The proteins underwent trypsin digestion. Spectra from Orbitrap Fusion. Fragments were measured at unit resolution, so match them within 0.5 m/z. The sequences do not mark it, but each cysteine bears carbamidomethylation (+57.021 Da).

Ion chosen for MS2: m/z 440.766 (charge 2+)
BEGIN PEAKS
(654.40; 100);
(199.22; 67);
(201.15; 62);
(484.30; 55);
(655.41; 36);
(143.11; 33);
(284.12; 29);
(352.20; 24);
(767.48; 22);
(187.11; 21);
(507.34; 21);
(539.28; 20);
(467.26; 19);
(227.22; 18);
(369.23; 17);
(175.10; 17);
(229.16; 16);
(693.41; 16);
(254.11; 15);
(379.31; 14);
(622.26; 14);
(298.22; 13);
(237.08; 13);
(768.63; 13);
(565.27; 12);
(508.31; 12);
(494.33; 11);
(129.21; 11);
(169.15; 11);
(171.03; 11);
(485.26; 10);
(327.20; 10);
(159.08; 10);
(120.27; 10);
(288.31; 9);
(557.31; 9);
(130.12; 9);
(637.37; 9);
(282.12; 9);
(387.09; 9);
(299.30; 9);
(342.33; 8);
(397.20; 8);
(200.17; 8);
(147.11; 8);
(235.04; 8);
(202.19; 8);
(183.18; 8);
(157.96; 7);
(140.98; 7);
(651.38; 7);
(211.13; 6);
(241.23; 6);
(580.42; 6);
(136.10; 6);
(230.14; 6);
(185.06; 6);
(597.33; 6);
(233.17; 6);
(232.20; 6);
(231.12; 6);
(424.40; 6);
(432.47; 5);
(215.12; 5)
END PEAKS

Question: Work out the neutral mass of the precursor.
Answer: (m/z − 1.00728) × 2 = 879.517 Da.

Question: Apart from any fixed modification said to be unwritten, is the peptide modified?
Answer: None.

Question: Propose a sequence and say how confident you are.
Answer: LLGLPRDP
Match confidence: almost certain, 99%

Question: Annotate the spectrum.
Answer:
a2 199.22
b2 227.22
y2 231.12
b3 284.12
y3-H2O 369.23
b4-H2O 379.31
y3 387.09
y4-NH3 467.26
y4 484.30
y4 iso1 485.26
b5 494.33
y5-NH3 580.42
y5 597.33
y6-NH3 637.37
y6 654.40
y6 iso1 655.41
y7 767.48
y7 iso1 768.63

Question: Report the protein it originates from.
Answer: Acyl-CoA dehydrogenase FadE6 (fadE6, I7FDS5), residues 727 to 734.

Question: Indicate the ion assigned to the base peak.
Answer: m/z 654.40, ion y6, the last 6 residues (GLPRDP), charge 1+.

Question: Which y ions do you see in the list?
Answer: y2, y3, y4, y5, y6 and y7.

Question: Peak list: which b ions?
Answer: b2, b3 and b5.